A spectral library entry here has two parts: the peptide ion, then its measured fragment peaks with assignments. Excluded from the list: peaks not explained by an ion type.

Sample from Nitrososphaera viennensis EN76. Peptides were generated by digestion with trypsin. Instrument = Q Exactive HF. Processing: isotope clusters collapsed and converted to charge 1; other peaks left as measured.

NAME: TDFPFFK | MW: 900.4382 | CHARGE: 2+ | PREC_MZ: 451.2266
m/z	Relative intensity [%]	Annotation
70.066	24	P immonium
74.061	89	a1
84.081	12	K-NH3 immonium
120.081	100	F immonium
129.102	19	y1-H2O
130.086	12	y1-NH3
147.113	27	y1
189.087	53	a2
217.082	57	b2
217.133	20	internal FP-CO
245.128	38	internal FP
269.654	6	y4++
276.171	5	y2-H2O
294.181	46	y2
392.196	24	internal FPF
441.249	28	y3
538.302	81	y4
685.371	57	y5
800.395	24	y6
Certainty: very high